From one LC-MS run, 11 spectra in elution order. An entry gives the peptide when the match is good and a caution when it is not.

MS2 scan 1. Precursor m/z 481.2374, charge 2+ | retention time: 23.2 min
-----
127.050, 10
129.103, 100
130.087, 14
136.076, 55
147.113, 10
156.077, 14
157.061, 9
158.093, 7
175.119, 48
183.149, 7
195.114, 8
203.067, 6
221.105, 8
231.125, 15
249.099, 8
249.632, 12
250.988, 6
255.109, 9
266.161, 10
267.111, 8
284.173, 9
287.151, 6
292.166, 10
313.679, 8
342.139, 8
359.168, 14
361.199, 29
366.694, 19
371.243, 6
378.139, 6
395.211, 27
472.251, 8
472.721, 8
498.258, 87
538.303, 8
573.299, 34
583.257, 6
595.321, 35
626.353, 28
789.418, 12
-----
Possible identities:
#1 GDYKHWR	almost certain, 99%
Molecular formula: C44H60N14O11
Precursor neutral mass: 960.460 Da
Stretches of unproven order: G1-D2
Peak identities: y(3)+ = 498.258, imm(Y) = 136.076, y(1)+ = 175.119, y(2)+ = 361.199, y(4)+ = 626.353, y(5)++ = 395.211, y(5)+ = 789.418, int(KH) = 266.161, int(YK) = 292.166, prec-NH3++ = 472.721, y(4)++ = 313.679, y(1)-NH3+ = 158.093, b(5)-H2O+ = 583.257

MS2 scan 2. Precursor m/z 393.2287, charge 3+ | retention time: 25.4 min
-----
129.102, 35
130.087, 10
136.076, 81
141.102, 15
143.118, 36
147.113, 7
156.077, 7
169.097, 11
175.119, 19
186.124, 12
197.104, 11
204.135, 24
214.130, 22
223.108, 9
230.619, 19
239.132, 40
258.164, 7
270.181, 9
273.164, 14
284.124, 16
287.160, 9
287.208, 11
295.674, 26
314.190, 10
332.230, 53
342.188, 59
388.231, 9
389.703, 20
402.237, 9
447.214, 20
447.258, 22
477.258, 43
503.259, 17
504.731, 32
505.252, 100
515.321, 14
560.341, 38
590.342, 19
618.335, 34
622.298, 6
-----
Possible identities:
#1 GRQYLLDK(cam)K	more likely than not, 70%
#2 other	less likely, 30%
Precursor neutral mass: 1176.664 Da
Peak identities: b(4)+ = 505.252, imm(Y) = 136.076, b(3)+ = 342.188, y(2)+ = 332.230, a(4)+ = 477.258, y(4)+ = 560.341, y(1)-H2O+ = 129.102, b(5)+ = 618.335, y(3)+ = 447.258, b(2)+ = 214.130, a(5)+ = 590.342, b(2)-NH3+ = 197.104, a(3)+ = 314.190, y(1)-NH3+ = 130.087, y(1)+ = 147.113

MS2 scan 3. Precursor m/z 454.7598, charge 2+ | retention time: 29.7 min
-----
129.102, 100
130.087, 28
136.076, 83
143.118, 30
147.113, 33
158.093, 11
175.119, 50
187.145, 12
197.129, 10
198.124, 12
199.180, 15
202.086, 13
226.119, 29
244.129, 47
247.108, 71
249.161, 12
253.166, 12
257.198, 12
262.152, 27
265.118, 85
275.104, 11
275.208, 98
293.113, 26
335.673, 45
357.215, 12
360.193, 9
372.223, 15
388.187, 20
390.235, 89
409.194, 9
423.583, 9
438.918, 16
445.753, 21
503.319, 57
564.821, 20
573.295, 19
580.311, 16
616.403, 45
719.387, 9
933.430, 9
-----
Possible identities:
#1 Q(deam)YLLDKK	almost certain, 98%
Molecular formula: C42H69N9O13
Precursor neutral mass: 907.505 Da
Stretches of unproven order: Q1-Y2
Peak identities: y(1)-H2O+ = 129.102, y(2)+ = 275.208, y(3)+ = 390.235, a(2)+ = 265.118, imm(Y) = 136.076, y(4)+ = 503.319, int(DK) = 244.129, y(5)+ = 616.403, y(1)+ = 147.113, y(1)-NH3+ = 130.087, b(2)+ = 293.113, prec-H2O++ = 445.753, b(3)-H2O+ = 388.187, y(3)-H2O+ = 372.223, int(LDK) = 357.215, y(2)-H2O+ = 257.198, b(2)-H2O+ = 275.104

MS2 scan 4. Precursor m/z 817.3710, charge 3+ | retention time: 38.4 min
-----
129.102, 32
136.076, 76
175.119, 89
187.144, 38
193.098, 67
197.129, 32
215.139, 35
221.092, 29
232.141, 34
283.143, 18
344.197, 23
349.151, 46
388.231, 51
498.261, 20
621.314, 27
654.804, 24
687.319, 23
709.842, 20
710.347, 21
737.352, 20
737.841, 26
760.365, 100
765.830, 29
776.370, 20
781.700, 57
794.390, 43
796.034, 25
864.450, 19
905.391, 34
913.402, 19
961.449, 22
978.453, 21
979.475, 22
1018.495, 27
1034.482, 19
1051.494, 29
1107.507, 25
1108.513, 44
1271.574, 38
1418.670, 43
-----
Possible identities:
#1 GYQYILEC(cam)DHH(ox)GGDYKHWR	less likely, 15%
#2 GYQYILEC(cam)DH(ox)HGGDYKHWR	less likely, 15%
#3 other	more likely than not, 70%
Precursor neutral mass: 2449.091 Da
Peak identities under the best match: y(1)+ = 175.119, imm(Y) = 136.076, a(2)+ = 193.098, b(3)+ = 349.151, b(2)+ = 221.092, y(8)+ = 1018.495, y(10)++ = 654.804, y(7)+ = 961.449, y(3)+ = 498.261, y(14)++ = 913.402

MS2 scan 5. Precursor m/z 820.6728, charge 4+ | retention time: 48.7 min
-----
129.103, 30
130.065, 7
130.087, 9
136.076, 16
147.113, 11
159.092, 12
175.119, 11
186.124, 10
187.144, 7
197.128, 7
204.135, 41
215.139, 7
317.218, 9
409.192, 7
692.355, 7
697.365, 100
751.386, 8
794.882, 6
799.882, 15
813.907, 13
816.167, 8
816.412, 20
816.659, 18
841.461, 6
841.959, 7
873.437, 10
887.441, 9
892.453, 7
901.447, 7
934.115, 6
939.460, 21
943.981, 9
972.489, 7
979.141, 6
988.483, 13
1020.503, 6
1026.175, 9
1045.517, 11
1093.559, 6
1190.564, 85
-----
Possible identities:
#1 LTSFRPAAC(cam)AN(deam)HRDSRLTIFEQENFLGK	more likely than not, 70%
#2 LTSFRPAAC(cam)ANHRDSRLTIFEQENFLGK isolated at M+1	less likely, 20%
Precursor neutral mass: 3278.662 Da
Peak identities under the best match: y(17)+++ = 697.365, b(11)+ = 1190.564, y(2)+ = 204.135, y(1)-H2O+ = 129.103, b(24)+++ = 939.460, prec-NH3++++ = 816.412, prec-NH3++++ 13C = 816.659, b(14)++ = 799.882, b(25)+++ = 988.483, y(1)+ = 147.113, y(2)-H2O+ = 186.124, y(3)+ = 317.218, b(26)+++ = 1026.175, y(1)-NH3+ = 130.087, prec-H2O++++ = 816.167, y(14)++ 13C = 841.959, a(2)+ = 187.144, int(N(deam)HR) = 409.192, y(23)+++ = 892.453, b(2)+ = 215.139, b(23)+++ = 901.447, b(2)-H2O+ = 197.128, y(14)++ = 841.461

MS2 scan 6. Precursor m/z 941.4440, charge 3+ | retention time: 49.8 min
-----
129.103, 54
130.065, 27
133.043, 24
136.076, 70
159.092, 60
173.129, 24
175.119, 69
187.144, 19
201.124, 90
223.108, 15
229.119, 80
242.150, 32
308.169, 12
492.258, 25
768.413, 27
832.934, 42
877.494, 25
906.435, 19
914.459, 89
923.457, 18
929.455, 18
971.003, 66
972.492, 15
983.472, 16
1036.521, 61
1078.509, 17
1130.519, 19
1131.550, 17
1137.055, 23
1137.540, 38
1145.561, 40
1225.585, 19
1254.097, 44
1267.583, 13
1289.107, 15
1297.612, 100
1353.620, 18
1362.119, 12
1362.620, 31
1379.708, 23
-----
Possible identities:
#1 VESGC(cam)W(diox)MLYERPNYQGQQYLLR	highly likely, 90%
Molecular formula: C124H184N34O38S2
Precursor neutral mass: 2821.310 Da
Stretches of unproven order: P12-Q15, G16-L21
Peak identities: y(20)++ = 1297.612, a(2)+ = 201.124, y(14)++ = 914.459, b(2)+ = 229.119, imm(Y) = 136.076, y(1)+ = 175.119, y(15)++ = 971.003, y(16)++ = 1036.521, imm(W) = 159.092, y(19)++ = 1254.097, y(13)++ = 832.934, y(17)++ = 1145.561, y(21)++ 13C = 1362.620, y(12)++ = 768.413, y(7)+ = 877.494, imm(C(cam)) = 133.043, y(11)+ = 1379.708, y(17)-NH3++ = 1137.055, y(18)++ = 1225.585, y(21)-NH3++ = 1353.620, y(20)-NH3++ = 1289.107, y(21)++ = 1362.119

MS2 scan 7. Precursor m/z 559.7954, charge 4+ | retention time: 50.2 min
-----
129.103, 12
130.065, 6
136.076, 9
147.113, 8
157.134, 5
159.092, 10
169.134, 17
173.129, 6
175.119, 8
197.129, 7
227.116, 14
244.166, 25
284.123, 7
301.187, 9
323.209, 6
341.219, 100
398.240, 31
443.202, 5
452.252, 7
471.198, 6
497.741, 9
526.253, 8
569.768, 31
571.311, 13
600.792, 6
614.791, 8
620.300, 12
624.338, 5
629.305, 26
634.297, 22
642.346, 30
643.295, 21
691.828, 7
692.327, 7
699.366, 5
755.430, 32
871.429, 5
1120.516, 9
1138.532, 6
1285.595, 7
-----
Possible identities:
#1 (cam)-DKQWHLEGSFPVLATEPPK	less likely, 25%
#2 DK(cam)QWHLEGSFPVLATEPPK	less likely, 20%
#3 DKQWH(cam)LEGSFPVLATEPPK	less likely, 10%
#4 D(cam)KQWHLEGSFPVLATEPPK	less likely, 10%
#5 other	less likely, 35%
Precursor neutral mass: 2235.152 Da
Peak identities under the best match: y(3)+ = 341.219, y(7)+ = 755.430, b(9)++ = 569.768, y(6)+ = 642.346, y(2)+ = 244.166, b(10)-H2O++ = 634.297, int(PV-CO) = 169.134, y(5)+ = 571.311, y(1)-H2O+ = 129.103, imm(W) = 159.092, b(7)++ = 497.741, b(9)-H2O+ = 1120.516, b(8)++ = 526.253, y(1)+ = 147.113, b(11)++ 13C = 692.327, b(10)+ = 1285.595, int(PV) = 197.129, y(4)-H2O+ = 452.252, b(11)++ = 691.828, b(2)-NH3+ = 284.123, b(9)+ = 1138.532, y(3)-H2O+ = 323.209, y(6)-H2O+ = 624.338

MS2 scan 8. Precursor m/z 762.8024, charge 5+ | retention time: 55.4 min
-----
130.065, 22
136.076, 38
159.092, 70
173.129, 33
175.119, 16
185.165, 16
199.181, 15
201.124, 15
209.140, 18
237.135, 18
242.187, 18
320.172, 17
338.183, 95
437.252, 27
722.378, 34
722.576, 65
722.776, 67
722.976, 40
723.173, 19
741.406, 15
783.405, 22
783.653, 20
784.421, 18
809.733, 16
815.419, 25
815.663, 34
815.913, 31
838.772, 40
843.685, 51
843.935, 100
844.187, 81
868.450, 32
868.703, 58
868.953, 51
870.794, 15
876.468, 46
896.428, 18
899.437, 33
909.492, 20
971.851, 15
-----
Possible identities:
#1 SLHVLEGC(cam)WVLYELPNYRGRQYLLRPQEYR isolated at M+2	more likely than not, 80%
#2 other	less likely, 20%
Precursor neutral mass: 3808.976 Da (M+2 peak)
Peak identities: b(3)+ = 338.183, imm(W) = 159.092, y(28)^5 13C2 = 722.776, y(28)^5 13C = 722.576, y(20)+++ = 876.468, y(19)+++ = 838.772, y(28)^5 13C3 = 722.976, imm(Y) = 136.076, y(28)^5 = 722.378, a(2)+ = 173.129, b(4)+ = 437.252, y(21)+++ = 909.492, y(18)+++ = 784.421, b(8)+ = 896.428, b(3)-H2O+ = 320.172, y(1)+ = 175.119, y(17)+++ = 741.406, b(2)+ = 201.124

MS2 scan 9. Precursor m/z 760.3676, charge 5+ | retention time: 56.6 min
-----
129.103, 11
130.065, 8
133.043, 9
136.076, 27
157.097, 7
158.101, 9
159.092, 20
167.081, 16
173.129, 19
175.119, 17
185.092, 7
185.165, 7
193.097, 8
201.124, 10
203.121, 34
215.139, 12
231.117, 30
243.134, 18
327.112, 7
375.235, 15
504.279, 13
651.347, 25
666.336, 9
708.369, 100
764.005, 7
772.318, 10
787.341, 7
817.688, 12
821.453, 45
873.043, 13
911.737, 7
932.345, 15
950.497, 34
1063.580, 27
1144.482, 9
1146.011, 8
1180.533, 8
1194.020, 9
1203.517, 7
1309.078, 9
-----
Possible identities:
#1 MVVWDEDGFQGRRHEFTAEC(cam)PSVLELGFETVR isolated at M+1	highly likely, 90%
Molecular formula: C167H250N46O52S2
Precursor neutral mass: 3796.802 Da (M+1 peak)
Stretches of unproven order: M1-V2, V3-E19, P21-V23, T30-V31
Peak identities: y(6)+ = 708.369, y(7)+ = 821.453, a(2)+ = 203.121, y(8)+ = 950.497, b(2)+ = 231.117, y(9)+ = 1063.580, y(5)+ = 651.347, imm(W) = 159.092, int(TV-CO) = 173.129, int(LE) = 243.134, y(1)+ = 175.119, int(PS-H2O) = 167.081, y(3)+ = 375.235, y(4)+ = 504.279, b(20)+++ = 817.688, int(LE-CO) = 215.139, int(TV) = 201.124, imm(C(cam)) = 133.043, b(22)-H2O++ = 1309.078, b(19)++ = 1146.011, int(PS-CO) = 157.097, int(PS) = 185.092

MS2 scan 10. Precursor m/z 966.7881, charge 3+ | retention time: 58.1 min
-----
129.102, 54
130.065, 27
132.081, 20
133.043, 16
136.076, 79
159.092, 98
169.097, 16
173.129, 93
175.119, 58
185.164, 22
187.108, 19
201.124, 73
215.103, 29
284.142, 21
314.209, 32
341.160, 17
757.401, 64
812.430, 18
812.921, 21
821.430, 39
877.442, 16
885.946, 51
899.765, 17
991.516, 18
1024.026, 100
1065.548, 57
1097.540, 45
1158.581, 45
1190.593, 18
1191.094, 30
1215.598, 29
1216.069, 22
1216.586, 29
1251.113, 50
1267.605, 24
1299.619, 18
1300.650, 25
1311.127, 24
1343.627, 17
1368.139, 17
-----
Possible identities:
#1 VDSGC(cam)WM(ox)LYEQPNYSGLQYFLRR	about even, 40%
#2 other	about even, 60%
Precursor neutral mass: 2897.342 Da
Peak identities: y(16)++ = 1024.026, imm(W) = 159.092, imm(Y) = 136.076, y(12)++ = 757.401, y(1)+ = 175.119, y(17)-CH4SO++ = 1065.548, y(14)++ = 885.946, y(18)-CH4SO++ = 1158.581, y(17)++ = 1097.540, y(13)++ = 821.430, y(18)++ 13C = 1191.094, b(2)+ = 215.103, y(13)-NH3++ = 812.921, a(2)+ = 187.108, y(13)-H2O++ = 812.430, y(18)++ = 1190.593, imm(C(cam)) = 133.043, y(14)-NH3++ = 877.442

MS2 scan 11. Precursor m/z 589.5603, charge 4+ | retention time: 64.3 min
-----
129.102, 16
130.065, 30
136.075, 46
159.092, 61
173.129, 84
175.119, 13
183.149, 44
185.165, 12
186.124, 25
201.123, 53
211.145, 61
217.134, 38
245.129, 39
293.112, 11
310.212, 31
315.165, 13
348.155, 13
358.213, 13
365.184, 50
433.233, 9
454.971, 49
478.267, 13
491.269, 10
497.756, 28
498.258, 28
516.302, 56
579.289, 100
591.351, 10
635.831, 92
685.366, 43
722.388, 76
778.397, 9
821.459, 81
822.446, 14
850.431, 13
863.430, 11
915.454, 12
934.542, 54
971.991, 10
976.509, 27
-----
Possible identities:
#1 SLNVLEGSWVLYELSNYRGR	almost certain, 99%
Molecular formula: C106H163N29O32
Precursor neutral mass: 2354.212 Da
Stretches of unproven order: S1-L2, V4-E6, G7-S8, L14-G19
Peak identities: y(9)++ = 579.289, y(10)++ = 635.831, a(2)+ = 173.129, imm(W) = 159.092, b(2)+ = 201.123, imm(Y) = 136.075, y(11)++ = 685.366, y(8)++ 13C = 498.258, y(8)++ = 497.756, b(3)+ = 315.165, y(1)+ = 175.119, y(14)++ = 850.431, int(YE) = 293.112, y(12)++ = 778.397, y(7)++ = 433.233

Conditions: Sample organism: Homo sapiens. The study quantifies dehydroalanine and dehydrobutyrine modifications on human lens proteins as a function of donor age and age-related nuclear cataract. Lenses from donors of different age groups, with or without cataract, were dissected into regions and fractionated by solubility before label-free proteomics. Lens regions homogenized and split into water-soluble, urea-soluble and urea-insoluble fractions; reduced, alkylated, trypsin-digested, STAGE-tip cleaned; nanoLC C18 90-min gradient, Q Exactive Plus, data-dependent HCD MS/MS. Conditions of this sample: material: lens fiber cells; extract: urea-insoluble fraction; lens region: outer nucleus. Enzyme: trypsin. Fragmented using HCD.